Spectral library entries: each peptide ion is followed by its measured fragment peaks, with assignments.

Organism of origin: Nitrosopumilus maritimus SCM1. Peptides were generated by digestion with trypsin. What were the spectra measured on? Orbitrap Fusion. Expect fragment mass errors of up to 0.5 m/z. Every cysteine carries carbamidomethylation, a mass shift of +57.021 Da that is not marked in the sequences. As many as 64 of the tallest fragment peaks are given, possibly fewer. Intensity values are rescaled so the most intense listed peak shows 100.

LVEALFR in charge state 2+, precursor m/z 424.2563
m=101.05;h=2,
m=102.05;h=2,
m=104.08;h=5,
m=110.05;h=2,
m=120.09;h=24 = F immonium,
m=129.12;h=10,
m=130.11;h=6,
m=132.14;h=2,
m=136.08;h=7,
m=136.96;h=2,
m=147.10;h=4,
m=150.04;h=2,
m=157.11;h=2 = y1-H2O,
m=158.13;h=4 = y1-NH3,
m=173.13;h=3,
m=175.14;h=19 = y1,
m=176.11;h=2,
m=185.17;h=67 = a2,
m=186.15;h=9,
m=187.15;h=6,
m=197.20;h=3,
m=199.21;h=3,
m=201.15;h=6,
m=213.22;h=18 = b2,
m=214.26;h=4,
m=215.17;h=4,
m=219.20;h=7,
m=229.14;h=3,
m=233.15;h=2,
m=243.12;h=3,
m=248.16;h=3,
m=260.17;h=2,
m=261.18;h=3,
m=263.14;h=3,
m=296.08;h=2,
m=300.15;h=2,
m=305.18;h=9 = y2-NH3,
m=306.24;h=4,
m=314.17;h=4 = a3,
m=322.16;h=7 = y2,
m=342.16;h=5 = b3,
m=360.13;h=3,
m=361.28;h=2,
m=376.07;h=4,
m=418.23;h=4 = y3-NH3,
m=419.30;h=4,
m=435.30;h=5 = y3,
m=472.22;h=2,
m=476.34;h=3,
m=488.33;h=2,
m=490.28;h=2,
m=506.32;h=25 = y4,
m=507.32;h=10 = y4 iso1,
m=563.32;h=3,
m=603.45;h=8,
m=607.39;h=2,
m=617.36;h=10 = y5-H2O,
m=618.38;h=6,
m=635.42;h=100 = y5,
m=636.41;h=42 = y5 iso1,
m=637.40;h=7,
m=734.45;h=19 = y6,
m=735.47;h=8 = y6 iso1,
m=736.46;h=3
ID confidence: 99%

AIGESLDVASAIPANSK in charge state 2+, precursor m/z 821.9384
m=157.10;h=11 = a2,
m=173.13;h=10,
m=185.03;h=10 = b2,
m=186.06;h=9,
m=187.12;h=8,
m=201.12;h=10,
m=242.12;h=9 = b3,
m=283.15;h=8,
m=312.21;h=8,
m=371.19;h=7 = b4,
m=383.17;h=7,
m=387.23;h=8,
m=440.26;h=8 = b5-H2O,
m=442.29;h=8,
m=458.14;h=8 = b5,
m=495.28;h=9,
m=511.22;h=7,
m=516.35;h=100 = y5,
m=517.28;h=18 = y5 iso1,
m=525.34;h=9,
m=533.71;h=8,
m=539.31;h=8,
m=553.29;h=8 = b6-H2O,
m=582.34;h=7,
m=606.35;h=23,
m=607.34;h=9,
m=615.36;h=9,
m=629.38;h=12 = y6,
m=686.34;h=8 = b7,
m=700.42;h=8 = y7,
m=714.40;h=7,
m=715.42;h=10,
m=719.39;h=8,
m=740.51;h=8,
m=764.06;h=10,
m=787.48;h=23 = y8,
m=788.46;h=8 = y8 iso1,
m=803.43;h=8,
m=804.43;h=9,
m=807.42;h=7,
m=812.45;h=11,
m=812.90;h=15 = parent-H2O++,
m=813.33;h=14,
m=814.47;h=10,
m=858.52;h=40 = y9,
m=859.57;h=8 = y9 iso1,
m=880.52;h=32,
m=892.42;h=9,
m=957.63;h=9 = y10,
m=958.51;h=11,
m=991.49;h=13,
m=1044.59;h=10,
m=1058.54;h=15,
m=1066.59;h=23,
m=1067.56;h=19,
m=1072.60;h=30 = y11,
m=1073.68;h=9 = y11 iso1,
m=1109.58;h=8 = b12-H2O,
m=1126.48;h=8,
m=1131.65;h=14,
m=1202.77;h=11,
m=1269.69;h=10,
m=1272.77;h=11 = y13,
m=1273.69;h=11
ID confidence: 99%

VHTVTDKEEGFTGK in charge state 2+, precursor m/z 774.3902
m=129.11;h=5 = y1-H2O,
m=147.15;h=4 = y1,
m=166.01;h=23,
m=204.12;h=12 = y2,
m=209.13;h=13 = a2,
m=220.09;h=21 = b2-NH3,
m=237.16;h=100 = b2,
m=238.15;h=10,
m=239.19;h=9,
m=305.23;h=17 = y3,
m=320.22;h=12 = b3-H2O,
m=338.23;h=28 = b3,
m=391.27;h=5 = b7++,
m=419.30;h=11 = b4-H2O,
m=437.21;h=5 = b4,
m=504.32;h=5,
m=509.30;h=13 = y5,
m=520.32;h=4 = b5-H2O,
m=556.33;h=4 = y10++,
m=638.37;h=9 = y6,
m=653.37;h=6 = b6,
m=655.29;h=4,
m=656.34;h=15 = y12++,
m=656.86;h=13,
m=672.37;h=15,
m=673.32;h=5,
m=701.40;h=4 = b13++,
m=715.90;h=20 = y13-H2O++,
m=716.38;h=11,
m=724.92;h=35 = y13++,
m=725.40;h=29,
m=725.83;h=4,
m=756.48;h=7,
m=756.94;h=10,
m=765.44;h=74 = parent-H2O++,
m=765.92;h=69,
m=766.42;h=8,
m=767.38;h=9 = y7,
m=785.34;h=4,
m=807.38;h=4,
m=895.53;h=14 = y8,
m=896.43;h=3 = y8 iso1,
m=945.48;h=4,
m=1007.57;h=3,
m=1010.51;h=13 = y9,
m=1011.51;h=4,
m=1039.52;h=7 = b9,
m=1040.46;h=4 = b9 iso1,
m=1060.55;h=4,
m=1108.58;h=4,
m=1111.60;h=39 = y10,
m=1112.57;h=16 = y10 iso1,
m=1174.54;h=3,
m=1210.63;h=31 = y11,
m=1211.67;h=16 = y11 iso1,
m=1243.53;h=5 = b11,
m=1244.67;h=4 = b11 iso1,
m=1245.62;h=4,
m=1293.70;h=17 = y12-H2O,
m=1294.69;h=9,
m=1311.67;h=95 = y12,
m=1312.69;h=46 = y12 iso1,
m=1344.66;h=6 = b12,
m=1345.63;h=4 = b12 iso1
ID confidence: 99%